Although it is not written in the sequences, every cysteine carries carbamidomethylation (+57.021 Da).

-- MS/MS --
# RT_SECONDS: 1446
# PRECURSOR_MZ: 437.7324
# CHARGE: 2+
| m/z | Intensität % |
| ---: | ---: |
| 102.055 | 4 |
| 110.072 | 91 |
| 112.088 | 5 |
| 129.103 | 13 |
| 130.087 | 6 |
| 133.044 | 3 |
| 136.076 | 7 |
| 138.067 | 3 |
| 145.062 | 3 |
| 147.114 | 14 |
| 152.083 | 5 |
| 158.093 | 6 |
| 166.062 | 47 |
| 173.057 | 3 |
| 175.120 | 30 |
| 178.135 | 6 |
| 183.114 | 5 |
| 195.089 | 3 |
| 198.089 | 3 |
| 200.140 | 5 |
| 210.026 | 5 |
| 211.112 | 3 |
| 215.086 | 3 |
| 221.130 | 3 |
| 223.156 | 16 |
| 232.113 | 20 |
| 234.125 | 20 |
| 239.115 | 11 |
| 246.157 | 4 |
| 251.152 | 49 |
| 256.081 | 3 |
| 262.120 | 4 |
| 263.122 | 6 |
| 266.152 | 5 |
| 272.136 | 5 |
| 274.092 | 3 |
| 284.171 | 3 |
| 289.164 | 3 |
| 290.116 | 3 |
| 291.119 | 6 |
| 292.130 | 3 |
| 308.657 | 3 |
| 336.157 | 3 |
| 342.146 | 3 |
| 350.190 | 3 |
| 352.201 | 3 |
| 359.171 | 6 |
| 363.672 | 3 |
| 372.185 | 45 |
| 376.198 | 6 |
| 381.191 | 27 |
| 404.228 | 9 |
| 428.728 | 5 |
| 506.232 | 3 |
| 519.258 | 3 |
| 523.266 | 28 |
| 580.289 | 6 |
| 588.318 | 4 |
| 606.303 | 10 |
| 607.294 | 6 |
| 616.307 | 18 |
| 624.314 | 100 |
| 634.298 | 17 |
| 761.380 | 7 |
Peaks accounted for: y5 (624.314) | Imm-H (110.072) | b2 (251.152) | y6-H2O 2+ (372.185) | y1 (175.120) | y4 (523.266) | y6 2+ (381.191) | a2 (223.156) | internal-HT (239.115) | y5-H2O (606.303) | y6 (761.380) | y5-NH3 (607.294) | y1-NH3 (158.093) | y3 (376.198) | y3-NH3 (359.171) | p-H2O 2+ (428.728) | y2-NH3 (272.136) | Imm-R-NH3 (112.088) | b3 (352.201) | internal-TFS (336.157) | y2 (289.164)
Likeliest peptide: IHTFSNR 0.99
Molecular formula: C38H59N13O11
Calculated monoisotopic mass: 873.4457 Da
Mass error: +5.2 ppm
Matched intensity: 61%
Neutral mass: 873.450 Da
Order not fixed by the main ion series: none

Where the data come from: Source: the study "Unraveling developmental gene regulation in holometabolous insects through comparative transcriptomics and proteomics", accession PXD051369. The sample material stems from Bombyx mori. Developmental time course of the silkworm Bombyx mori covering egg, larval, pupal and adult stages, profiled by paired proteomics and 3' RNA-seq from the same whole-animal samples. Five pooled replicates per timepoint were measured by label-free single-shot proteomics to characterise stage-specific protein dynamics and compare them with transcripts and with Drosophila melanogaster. Sample details: material: whole animal; time: egg, freshly laid (white); stage: egg. Protease used: trypsin. Run on Orbitrap Exploris 480, fragmented with HCD.